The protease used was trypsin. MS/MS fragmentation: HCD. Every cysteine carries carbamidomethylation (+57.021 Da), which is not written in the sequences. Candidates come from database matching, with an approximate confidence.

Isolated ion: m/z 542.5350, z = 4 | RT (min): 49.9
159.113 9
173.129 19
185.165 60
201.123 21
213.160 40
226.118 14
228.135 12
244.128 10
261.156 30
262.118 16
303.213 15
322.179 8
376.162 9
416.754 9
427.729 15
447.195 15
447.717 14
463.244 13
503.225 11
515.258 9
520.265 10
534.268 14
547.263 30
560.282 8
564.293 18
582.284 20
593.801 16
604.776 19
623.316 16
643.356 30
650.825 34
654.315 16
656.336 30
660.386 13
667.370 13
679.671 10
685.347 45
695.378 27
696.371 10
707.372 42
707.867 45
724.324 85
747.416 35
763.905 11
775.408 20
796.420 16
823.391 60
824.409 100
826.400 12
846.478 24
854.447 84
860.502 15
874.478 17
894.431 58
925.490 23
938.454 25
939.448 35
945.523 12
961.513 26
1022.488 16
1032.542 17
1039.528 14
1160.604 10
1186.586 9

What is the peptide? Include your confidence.
  LSVYRQIVDAQAVCTRCK | 99%

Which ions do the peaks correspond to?
173.13 (a2+), 201.12 (b2+), 447.72 (y7++), 463.24 (y3+), 547.26 (y9++), 564.29 (y4+), 604.78 (y10++), 623.32 (y15+++), 654.32 (y11++), 656.34 (y16+++), 685.35 (y17+++), 724.32 (y5+), 747.42 (b6+), 823.39 (y6+), 860.50 (b7+), 894.43 (y7+), 1022.49 (y8+)
Apparently also in the isolation window: VLINFNAPNPQDRK, charge 3, m/z 542.63; its peaks: 213.16 (b2+), 303.21 (y2+), 643.36 (y5+), 854.45 (y7+), 925.49 (y8+), 1039.53 (y9+)